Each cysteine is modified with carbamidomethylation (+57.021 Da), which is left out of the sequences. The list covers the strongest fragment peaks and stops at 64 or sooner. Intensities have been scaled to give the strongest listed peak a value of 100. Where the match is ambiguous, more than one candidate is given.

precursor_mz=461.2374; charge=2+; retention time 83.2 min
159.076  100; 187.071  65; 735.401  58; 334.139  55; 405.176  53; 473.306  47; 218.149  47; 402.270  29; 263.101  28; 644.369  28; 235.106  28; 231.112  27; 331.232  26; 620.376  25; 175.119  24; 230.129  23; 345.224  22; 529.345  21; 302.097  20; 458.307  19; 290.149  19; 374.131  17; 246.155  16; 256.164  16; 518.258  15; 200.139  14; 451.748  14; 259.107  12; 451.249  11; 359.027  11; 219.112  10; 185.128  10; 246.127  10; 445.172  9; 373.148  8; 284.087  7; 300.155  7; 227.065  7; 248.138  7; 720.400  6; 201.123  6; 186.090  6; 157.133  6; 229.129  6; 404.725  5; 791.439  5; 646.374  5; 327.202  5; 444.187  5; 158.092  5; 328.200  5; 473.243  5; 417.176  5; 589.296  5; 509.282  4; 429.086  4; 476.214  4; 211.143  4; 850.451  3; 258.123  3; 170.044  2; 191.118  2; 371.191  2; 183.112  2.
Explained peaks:
a2	159.076
b2	187.071
y2-H2O	200.139
y2-NH3	201.123
y2	218.149
internal AAL	256.164
b3-H2O	284.087
internal FAA	290.149
b3	302.097
internal AALA	327.202
y3	331.232
internal DFA	334.139
y4	402.270
internal DFAA	405.176
y5	473.306
y6	620.376
y7	735.401
Suggested sequence: GEDFAALAK, 99%
Modifications: none; Calculated monoisotopic mass: 920.4603 Da; Precursor mass error: -0.1 ppm; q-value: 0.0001; Protein's organism: Pseudomonas aeruginosa; Residues the ladder does not order: G1-E2, A8-K9
Apparently also in the isolation window: QFDALVAR, 2+, precursor 460.25. Ions: y1 175.119, y2 246.155, y3 345.224, y4 458.307, y5 529.345, y6 644.369, y7 791.439

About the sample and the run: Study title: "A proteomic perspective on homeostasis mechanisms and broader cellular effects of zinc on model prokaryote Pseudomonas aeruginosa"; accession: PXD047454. Origin (species): Pseudomonas aeruginosa PAO1. Conditions of this sample: material: cells; medium: M9 minimal medium; time: 16 h (mid-log phase). Digested with trypsin. Instrument for these spectra: Q Exactive.